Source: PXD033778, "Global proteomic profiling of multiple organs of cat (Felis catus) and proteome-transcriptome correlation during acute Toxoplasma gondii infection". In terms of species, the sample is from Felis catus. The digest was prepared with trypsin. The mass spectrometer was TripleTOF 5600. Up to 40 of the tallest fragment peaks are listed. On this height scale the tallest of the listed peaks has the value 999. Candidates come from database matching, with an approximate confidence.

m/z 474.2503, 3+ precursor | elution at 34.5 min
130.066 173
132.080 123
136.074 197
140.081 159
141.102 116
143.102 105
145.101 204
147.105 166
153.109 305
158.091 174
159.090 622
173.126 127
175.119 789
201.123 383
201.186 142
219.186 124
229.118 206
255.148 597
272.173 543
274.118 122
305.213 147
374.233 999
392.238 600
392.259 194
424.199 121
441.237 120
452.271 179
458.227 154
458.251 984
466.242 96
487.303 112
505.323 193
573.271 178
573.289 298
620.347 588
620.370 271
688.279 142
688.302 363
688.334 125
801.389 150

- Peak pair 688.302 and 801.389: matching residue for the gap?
  The match is leucine or isoleucine (L/I): gap 113.087, residue mass 113.084.

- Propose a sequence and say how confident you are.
  [+304.2054]-SLDLDDWPR
Reliability: confident, 99%

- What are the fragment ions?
  158.091 is y1-NH3 | 159.090 is Imm-W | 175.119 is y1 | 201.123 is LD-CO internal | 229.118 is LD internal | 255.148 is y2-NH3 | 272.173 is y2 | 305.213 is cleaved tag | 392.238 is b1 | 458.251 is y3 | 505.323 is b2 | 573.271 is y4 | 620.347 is b3 | 688.302 is y5 | 801.389 is y6